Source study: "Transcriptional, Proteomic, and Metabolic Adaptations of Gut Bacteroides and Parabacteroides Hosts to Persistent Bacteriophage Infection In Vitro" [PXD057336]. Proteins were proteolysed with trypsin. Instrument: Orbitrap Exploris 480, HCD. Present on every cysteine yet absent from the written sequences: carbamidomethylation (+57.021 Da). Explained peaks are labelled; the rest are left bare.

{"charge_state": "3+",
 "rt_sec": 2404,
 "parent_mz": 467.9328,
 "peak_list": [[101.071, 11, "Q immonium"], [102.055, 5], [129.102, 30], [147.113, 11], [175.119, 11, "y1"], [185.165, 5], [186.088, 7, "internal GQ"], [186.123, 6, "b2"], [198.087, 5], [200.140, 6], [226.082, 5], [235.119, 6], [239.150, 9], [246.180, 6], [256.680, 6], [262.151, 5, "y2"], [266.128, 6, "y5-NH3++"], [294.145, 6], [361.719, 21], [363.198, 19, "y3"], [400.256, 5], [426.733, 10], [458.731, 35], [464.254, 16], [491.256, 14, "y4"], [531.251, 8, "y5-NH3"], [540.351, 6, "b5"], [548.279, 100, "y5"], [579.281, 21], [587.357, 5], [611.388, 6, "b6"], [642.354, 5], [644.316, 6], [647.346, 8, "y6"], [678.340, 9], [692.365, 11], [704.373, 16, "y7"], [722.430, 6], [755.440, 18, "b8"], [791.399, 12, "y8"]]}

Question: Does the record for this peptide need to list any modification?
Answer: No, nothing to report.

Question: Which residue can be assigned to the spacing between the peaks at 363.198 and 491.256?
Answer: The gap equals 128.058 and corresponds to glutamine (Q), which has a residue mass of 128.059.

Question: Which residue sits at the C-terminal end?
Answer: Arginine (R).

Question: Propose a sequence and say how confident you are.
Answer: GKQLLASGVGQTSR, confident, 99%

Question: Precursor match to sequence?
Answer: theoretical_mz=467.9318; error=+2.1 ppm.